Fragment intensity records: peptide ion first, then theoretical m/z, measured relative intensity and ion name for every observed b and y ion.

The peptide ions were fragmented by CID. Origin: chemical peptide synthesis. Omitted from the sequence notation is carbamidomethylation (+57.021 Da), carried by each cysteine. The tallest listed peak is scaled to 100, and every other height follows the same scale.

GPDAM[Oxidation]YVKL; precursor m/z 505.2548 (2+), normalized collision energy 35
```text
155.081: 2.0 = b2
260.197: 49.0 = y2
261.668: 6.0 = y4(2+)
270.108: 8.0 = b3
341.146: 5.0 = b4
359.265: 7.0 = y3
428.218: 2.0 = y7(2+)
439.707: 5.0 = b8(2+)
476.744: 12.0 = y8(2+)
488.181: 19.0 = b5
522.329: 12.0 = y4
651.244: 12.0 = b6
669.364: 16.0 = y5
740.401: 18.0 = y6
750.313: 100.0 = b7
855.428: 23.0 = y7
878.408: 17.0 = b8
```

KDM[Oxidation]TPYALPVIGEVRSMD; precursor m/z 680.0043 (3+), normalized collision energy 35
```text
352.117: 2.2 = y3
391.165: 1.1 = b3
397.179: 1.1 = y7(2+)
453.721: 2.2 = y8(2+)
468.728: 3.3 = b8(2+)
492.212: 2.2 = b4
508.218: 7.8 = y4
517.255: 2.2 = b9(2+)
551.782: 25.6 = y10(2+)
566.789: 10.0 = b10(2+)
589.265: 3.3 = b5
607.287: 5.6 = y5
608.324: 4.4 = y11(2+)
623.331: 23.3 = b11(2+)
643.842: 5.6 = y12(2+)
651.842: 100.0 = b12(2+)
716.363: 7.8 = b13(2+)
736.329: 6.7 = y6
752.328: 2.2 = b6
765.897: 11.1 = b14(2+)
773.900: 1.1 = y14(2+)
793.351: 21.1 = y7
823.365: 4.4 = b7
824.424: 4.4 = y15(2+)
843.948: 21.1 = b15(2+)
887.464: 30.0 = b16(2+)
897.942: 3.3 = y16(2+)
906.435: 6.7 = y8
936.450: 15.6 = b8
952.984: 14.4 = b17(2+)
955.455: 8.9 = y17(2+)
1102.556: 3.3 = y10
1132.571: 3.3 = b10
```

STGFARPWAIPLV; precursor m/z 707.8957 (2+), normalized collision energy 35
```text
328.223: 40.0 = y3
441.307: 4.0 = y4
544.288: 3.0 = b10(2+)
585.345: 2.0 = y10(2+)
592.814: 11.0 = b11(2+)
613.856: 2.0 = y11(2+)
620.315: 6.0 = b6
649.356: 35.0 = b12(2+)
664.380: 3.0 = y12(2+)
698.424: 12.0 = y6
795.476: 3.0 = y7
903.447: 2.0 = b8
974.484: 6.0 = b9
1022.615: 1.0 = y9
1087.568: 100.0 = b10
```

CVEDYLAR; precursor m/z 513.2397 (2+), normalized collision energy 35
```text
175.119: 5.0 = y1
246.156: 9.0 = y2
260.106: 23.0 = b2
261.655: 2.0 = y4(2+)
359.240: 9.0 = y3
383.690: 3.0 = y6(2+)
389.149: 9.0 = b3
504.176: 100.0 = b4
522.303: 11.0 = y4
637.330: 20.0 = y5
667.239: 2.0 = b5
766.373: 93.0 = y6
780.323: 3.0 = b6
851.360: 3.0 = b7
865.441: 2.0 = y7
```

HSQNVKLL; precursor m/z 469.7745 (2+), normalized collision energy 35
```text
225.098: 7.0 = b2
245.186: 21.0 = y2
347.685: 2.0 = b6(2+)
353.157: 1.0 = b3
373.281: 9.0 = y3
404.227: 100.0 = b7(2+)
566.268: 40.0 = b5
586.392: 1.0 = y5
694.363: 35.0 = b6
714.451: 4.0 = y6
801.483: 8.0 = y7
```

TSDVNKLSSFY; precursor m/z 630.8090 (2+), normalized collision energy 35
```text
182.081: 9.3 = y1
189.087: 5.6 = b2
304.114: 35.2 = b3
329.150: 53.7 = y2
403.182: 29.6 = b4
416.182: 27.8 = y3
423.222: 3.7 = b8(2+)
429.721: 1.9 = y7(2+)
466.738: 9.3 = b9(2+)
479.256: 3.7 = y8(2+)
503.214: 38.9 = y4
517.225: 51.9 = b5
536.769: 7.4 = y9(2+)
540.272: 100.0 = b10(2+)
580.285: 5.6 = y10(2+)
616.298: 29.6 = y5
645.320: 18.5 = b6
744.393: 25.9 = y6
758.404: 62.9 = b7
845.436: 75.9 = b8
858.436: 88.9 = y7
932.468: 59.3 = b9
957.504: 24.1 = y8
1072.531: 44.4 = y9
1079.537: 75.9 = b10
```

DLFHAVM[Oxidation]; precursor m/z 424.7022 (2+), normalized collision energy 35
```text
166.053: 50.0 = y1
229.118: 26.0 = b2
265.122: 6.0 = y2
336.159: 4.0 = y3
342.179: 1.0 = b6(2+)
367.189: 5.0 = y6(2+)
376.187: 3.0 = b3
473.218: 8.0 = y4
513.246: 5.0 = b4
584.283: 9.0 = b5
620.286: 90.0 = y5
683.351: 100.0 = b6
```

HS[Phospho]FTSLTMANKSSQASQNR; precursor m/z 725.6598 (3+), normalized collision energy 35
```text
226.570: 1.0 = b3(2+)
305.065: 2.0 = b2
417.220: 1.0 = y3
503.257: 3.0 = y9(2+)
504.252: 5.0 = y4
560.279: 3.0 = y10(2+)
575.290: 7.0 = y5
595.797: 2.0 = y11(2+)
640.213: 2.0 = b5
661.318: 4.0 = y12(2+)
693.300: 100.0 = b12(2+)
703.348: 5.0 = y6
711.841: 3.0 = y13(2+)
768.383: 2.0 = y14(2+)
790.380: 9.0 = y7
811.899: 5.0 = y15(2+)
836.363: 4.0 = b15(2+)
854.344: 2.0 = b7
862.423: 5.0 = y16(2+)
877.412: 16.0 = y8
879.879: 2.0 = b16(2+)
935.957: 13.0 = y17(2+)
985.385: 2.0 = b8
1000.930: 2.0 = b18(2+)
1005.507: 2.0 = y9
1019.457: 6.0 = y18(2+)
1056.422: 1.0 = b9
1119.550: 2.0 = y10
1170.465: 2.0 = b10
```

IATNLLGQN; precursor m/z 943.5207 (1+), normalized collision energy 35
```text
318.141: 1.3 = y3
400.219: 1.3 = b4
431.225: 15.2 = y4
513.303: 21.5 = b5
544.309: 15.2 = y5
626.387: 58.3 = b6
658.352: 11.4 = y6
683.409: 8.9 = b7
759.400: 13.9 = y7
811.467: 100.0 = b8
830.437: 2.5 = y8
```

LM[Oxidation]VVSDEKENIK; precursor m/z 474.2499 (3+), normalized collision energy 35
```text
147.113: 1.1 = y1
260.197: 2.2 = y2
261.127: 17.6 = b2
316.192: 3.3 = y5(2+)
360.195: 11.0 = b3
374.240: 2.2 = y3
380.714: 39.6 = y6(2+)
438.227: 3.3 = y7(2+)
459.264: 7.7 = b4
481.743: 8.8 = y8(2+)
503.282: 6.6 = y4
531.277: 30.8 = y9(2+)
546.296: 1.1 = b5
580.812: 100.0 = y10(2+)
581.276: 78.0 = b10(2+)
631.377: 2.2 = y5
637.818: 1.1 = b11(2+)
654.329: 45.0 = y11(2+)
661.323: 19.8 = b6
760.420: 1.1 = y6
962.479: 4.4 = y8
```

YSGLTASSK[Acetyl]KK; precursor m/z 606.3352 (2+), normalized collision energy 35
```text
251.103: 7.0 = b2
275.208: 3.0 = y2
308.124: 13.0 = b3
396.235: 6.0 = y7(2+)
421.208: 8.0 = b4
445.313: 6.0 = y3
452.777: 6.0 = y8(2+)
469.235: 1.0 = b9(2+)
481.287: 66.0 = y9(2+)
522.256: 4.0 = b5
524.803: 42.0 = y10(2+)
532.345: 16.0 = y4
533.282: 13.0 = b10(2+)
593.293: 4.0 = b6
619.377: 33.0 = y5
680.325: 1.0 = b7
690.414: 58.0 = y6
791.462: 100.0 = y7
904.546: 5.0 = y8
937.463: 2.0 = b9
961.568: 20.0 = y9
1048.600: 4.0 = y10
1065.557: 10.0 = b10
```

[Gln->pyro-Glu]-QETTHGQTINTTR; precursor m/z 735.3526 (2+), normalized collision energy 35
```text
276.167: 2.0 = y2
342.130: 1.0 = b3
377.214: 5.0 = y3
491.257: 20.0 = y4
514.268: 41.0 = y9(2+)
564.791: 9.0 = y10(2+)
580.236: 25.0 = b5
604.341: 13.0 = y5
615.315: 10.0 = y11(2+)
637.258: 10.0 = b6
705.389: 34.0 = y6
765.316: 19.0 = b7
833.448: 16.0 = y7
866.364: 4.0 = b8
890.469: 100.0 = y8
979.448: 6.0 = b9
1027.528: 13.0 = y9
1093.491: 6.0 = b10
1194.539: 1.0 = b11
1295.586: 1.0 = b12
```

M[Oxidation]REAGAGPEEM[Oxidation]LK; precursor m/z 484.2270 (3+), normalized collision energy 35
```text
147.113: 1.0 = y1
260.197: 1.0 = y2
281.126: 2.0 = b5(2+)
304.144: 4.0 = b2
316.645: 12.0 = b6(2+)
345.155: 35.0 = b7(2+)
381.689: 100.0 = y6(2+)
393.682: 4.0 = b8(2+)
407.232: 3.0 = y3
410.199: 87.0 = y7(2+)
433.186: 1.0 = b3
445.718: 8.0 = y8(2+)
458.203: 10.0 = b9(2+)
474.229: 5.0 = y9(2+)
504.223: 3.0 = b4
522.724: 3.0 = b10(2+)
536.275: 8.0 = y4
561.245: 7.0 = b5
596.242: 3.0 = b11(2+)
632.282: 41.0 = b6
652.784: 12.0 = b12(2+)
665.317: 6.0 = y5
689.304: 50.0 = b7
762.370: 33.0 = y6
819.392: 11.0 = y7
```